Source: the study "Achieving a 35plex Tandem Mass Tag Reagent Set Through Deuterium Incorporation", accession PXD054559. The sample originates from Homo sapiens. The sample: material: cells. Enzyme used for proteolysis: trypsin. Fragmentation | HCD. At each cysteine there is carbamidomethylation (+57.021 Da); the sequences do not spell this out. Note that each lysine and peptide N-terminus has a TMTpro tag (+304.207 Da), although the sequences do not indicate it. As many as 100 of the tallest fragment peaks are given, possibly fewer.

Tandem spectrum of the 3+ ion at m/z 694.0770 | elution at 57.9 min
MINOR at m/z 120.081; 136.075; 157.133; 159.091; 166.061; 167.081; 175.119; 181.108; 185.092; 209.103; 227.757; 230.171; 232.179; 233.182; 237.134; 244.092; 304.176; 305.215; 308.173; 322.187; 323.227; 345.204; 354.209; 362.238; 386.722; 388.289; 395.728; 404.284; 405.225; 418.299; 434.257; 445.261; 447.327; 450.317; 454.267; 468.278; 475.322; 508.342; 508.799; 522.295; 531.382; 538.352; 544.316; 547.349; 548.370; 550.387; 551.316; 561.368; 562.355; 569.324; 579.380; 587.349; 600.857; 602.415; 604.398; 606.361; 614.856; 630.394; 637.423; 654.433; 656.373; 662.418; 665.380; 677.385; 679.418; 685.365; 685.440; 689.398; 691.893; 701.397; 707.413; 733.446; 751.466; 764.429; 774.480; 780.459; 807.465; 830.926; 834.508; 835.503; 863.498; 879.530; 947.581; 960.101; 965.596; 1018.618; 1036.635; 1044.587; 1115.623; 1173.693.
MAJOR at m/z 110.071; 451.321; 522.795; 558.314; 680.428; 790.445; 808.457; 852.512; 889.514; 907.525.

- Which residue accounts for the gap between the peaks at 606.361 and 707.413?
  The difference is 101.052, which corresponds to threonine (T), residue mass 101.048.

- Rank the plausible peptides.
  GLMTTVHAITATQK (prob. 0.99)

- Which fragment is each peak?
  110.071  H immonium
181.108  HA-CO internal
209.103  HA internal
237.134  VH internal
305.215  whole tag
308.173  VHA internal
322.187  HAI internal
362.238  b1
447.327  a2
451.321  y1
475.322  b2
522.795  b7++
558.314  b8++
561.368  y2-H2O
562.355  y2-NH3
579.380  y2
587.349  y8++
606.361  b3
614.856  b9++
656.373  b10-H2O++
662.418  y3-H2O
665.380  b10++
679.418  a4
680.428  y3
689.398  b4-H2O
691.893  b11-H2O++
707.413  b4
751.466  y4
780.459  a5
790.445  b5-H2O
808.457  b5
834.508  y5-H2O
852.512  y5
879.530  a6
889.514  b6-H2O
907.525  b6
947.581  y6-H2O
965.596  y6
1018.618  y7-H2O
1036.635  y7
1044.587  b7
1115.623  b8
1173.693  y8